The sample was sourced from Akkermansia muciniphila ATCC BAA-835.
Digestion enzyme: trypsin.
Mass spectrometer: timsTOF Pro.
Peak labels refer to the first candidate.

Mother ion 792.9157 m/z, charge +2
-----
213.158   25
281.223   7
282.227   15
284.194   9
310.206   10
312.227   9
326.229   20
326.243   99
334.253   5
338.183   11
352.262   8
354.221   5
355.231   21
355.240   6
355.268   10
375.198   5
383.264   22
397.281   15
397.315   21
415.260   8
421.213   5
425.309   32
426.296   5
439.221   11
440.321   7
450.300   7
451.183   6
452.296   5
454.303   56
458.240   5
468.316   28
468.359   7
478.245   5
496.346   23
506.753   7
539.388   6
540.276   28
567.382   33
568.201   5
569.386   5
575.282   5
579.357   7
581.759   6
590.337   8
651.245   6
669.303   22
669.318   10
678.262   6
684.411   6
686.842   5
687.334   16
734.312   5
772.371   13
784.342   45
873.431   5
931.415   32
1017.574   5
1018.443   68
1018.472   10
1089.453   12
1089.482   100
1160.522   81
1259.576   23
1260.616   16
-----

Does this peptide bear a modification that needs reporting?
The answer is no.

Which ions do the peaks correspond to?
y2: 338.183
y4: 540.276
y5: 669.318
y6: 784.342
y7: 931.415
y8: 1018.443
y9: 1089.482
y10: 1160.522
y11: 1259.576
y12 2+: 686.842
b2: 213.158
b3: 326.243
b4: 425.309
b5: 496.346
b6: 567.382
y3-H2O: 421.213
a4: 397.315
a6: 539.388
int. IVA: 284.194
int. IVAA: 355.231
int. LIVA: 397.281

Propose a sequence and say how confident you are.
VLIVAASFDETTYR (prob. 99%)

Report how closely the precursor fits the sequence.
The m/z calculates to 792.9170, so the error is -1.7 ppm.